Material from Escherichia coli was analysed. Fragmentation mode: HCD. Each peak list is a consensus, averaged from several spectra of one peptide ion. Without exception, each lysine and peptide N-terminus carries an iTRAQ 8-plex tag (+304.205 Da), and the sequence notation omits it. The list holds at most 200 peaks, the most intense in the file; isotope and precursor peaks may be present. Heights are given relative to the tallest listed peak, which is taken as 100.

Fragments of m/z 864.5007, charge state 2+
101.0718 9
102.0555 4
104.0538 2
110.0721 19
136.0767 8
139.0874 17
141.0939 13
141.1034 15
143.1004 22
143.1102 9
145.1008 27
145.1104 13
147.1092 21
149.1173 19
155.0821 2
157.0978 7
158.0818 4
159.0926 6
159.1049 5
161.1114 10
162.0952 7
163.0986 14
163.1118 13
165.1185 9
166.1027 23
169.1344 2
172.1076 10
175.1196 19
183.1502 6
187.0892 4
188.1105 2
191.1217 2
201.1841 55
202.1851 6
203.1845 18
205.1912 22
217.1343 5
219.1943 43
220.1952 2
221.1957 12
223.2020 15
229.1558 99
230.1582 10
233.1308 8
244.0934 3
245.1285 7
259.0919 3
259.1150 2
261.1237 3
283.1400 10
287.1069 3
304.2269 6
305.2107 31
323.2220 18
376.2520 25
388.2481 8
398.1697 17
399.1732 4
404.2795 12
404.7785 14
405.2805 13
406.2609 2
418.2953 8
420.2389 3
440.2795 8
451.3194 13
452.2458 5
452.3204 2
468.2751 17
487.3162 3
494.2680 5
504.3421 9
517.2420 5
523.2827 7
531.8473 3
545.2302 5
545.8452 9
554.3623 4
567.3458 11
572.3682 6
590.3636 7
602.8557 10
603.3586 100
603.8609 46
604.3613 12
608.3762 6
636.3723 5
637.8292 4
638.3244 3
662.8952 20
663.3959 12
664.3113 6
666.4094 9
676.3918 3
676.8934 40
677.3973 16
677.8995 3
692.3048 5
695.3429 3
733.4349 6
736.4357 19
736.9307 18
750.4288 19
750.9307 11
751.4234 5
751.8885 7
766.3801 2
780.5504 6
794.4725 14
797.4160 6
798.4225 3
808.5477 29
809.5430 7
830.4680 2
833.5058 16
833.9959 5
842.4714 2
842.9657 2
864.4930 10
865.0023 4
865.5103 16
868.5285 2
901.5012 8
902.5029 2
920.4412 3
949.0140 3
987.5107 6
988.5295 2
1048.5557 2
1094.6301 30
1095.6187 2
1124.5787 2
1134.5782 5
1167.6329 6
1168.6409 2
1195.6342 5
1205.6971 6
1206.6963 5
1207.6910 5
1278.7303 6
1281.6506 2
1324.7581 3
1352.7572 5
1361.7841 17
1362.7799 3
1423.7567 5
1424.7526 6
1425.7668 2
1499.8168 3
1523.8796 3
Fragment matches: 229.16: y2, 523.28: y4, 766.38: y6, 920.44: y8, 376.25: b1, 808.55: b2, 545.85: b5++, 1205.70: b6, 603.36: b6++, 1352.76: b7, 676.89: b7++, 1499.82: b8, 750.43: b8++, 780.55: a2, 864.49: precursor++, 283.14: PGQ internal, 398.17: PGQD internal, 545.23: PGQDF internal, 692.30: PGQDFF internal, 101.07: immonium Q, 305.21: intact tag, 230.16: y2 M+1, 399.17: PGQD internal M+1, 603.86: b6++ M+1, 604.36: b6++ M+2, 677.40: b7++ M+1, 677.90: b7++ M+2, 750.93: b8++ M+1, 751.42: b8++ M+2, 809.54: b2 M+1, 865.00: precursor++ M+1, 1206.70: b6 M+1, 1207.69: b6 M+2
Best hit: AKPGQDFFPL
Confidence: 99%
Modified residues: only the fixed ones
Formula: C68[13C]14H126N18[15N]2O20
Monoisotopic mass: 1726.9868 Da
Intensity explained: 35%
Protein's organism: Escherichia coli
Order not fixed by the main ion series: P3-G4, P9-L10